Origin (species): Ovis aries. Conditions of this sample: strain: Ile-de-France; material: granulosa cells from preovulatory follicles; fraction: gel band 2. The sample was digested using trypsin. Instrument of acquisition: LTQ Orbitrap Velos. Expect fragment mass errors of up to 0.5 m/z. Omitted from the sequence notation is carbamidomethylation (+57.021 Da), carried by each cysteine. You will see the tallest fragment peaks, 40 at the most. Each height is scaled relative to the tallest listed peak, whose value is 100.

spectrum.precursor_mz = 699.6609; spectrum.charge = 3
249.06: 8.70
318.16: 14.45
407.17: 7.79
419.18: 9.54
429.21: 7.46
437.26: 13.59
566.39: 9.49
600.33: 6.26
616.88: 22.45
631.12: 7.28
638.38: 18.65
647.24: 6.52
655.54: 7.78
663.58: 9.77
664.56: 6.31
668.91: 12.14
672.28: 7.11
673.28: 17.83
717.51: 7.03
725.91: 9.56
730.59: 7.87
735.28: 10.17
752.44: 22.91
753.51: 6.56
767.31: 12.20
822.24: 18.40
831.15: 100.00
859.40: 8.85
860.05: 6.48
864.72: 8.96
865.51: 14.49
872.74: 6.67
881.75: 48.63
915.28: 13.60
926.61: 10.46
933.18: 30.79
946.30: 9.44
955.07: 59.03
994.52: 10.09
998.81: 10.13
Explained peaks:
  638.38 y5
  752.44 y6
  865.51 y7
  994.52 y8
  725.91 y12 2+
  831.15 y14 2+
  881.75 y15 2+
  955.07 y16 2+
  998.81 y17 2+
  437.26 b4
  647.24 b6
  429.21 b8 2+
  616.88 b11 2+
  673.28 b12 2+
  730.59 b13 2+
  926.61 b16 2+
  318.16 b3-H2O
  419.18 b4-H2O
  753.51 y6 isotope
Leading candidate: TSFTPIGDVFELNFMNVK and a calcium ion in place of two protons (+37.947 Da), position not fixed by the fragments (90%)
Precursor neutral mass: 2095.961 Da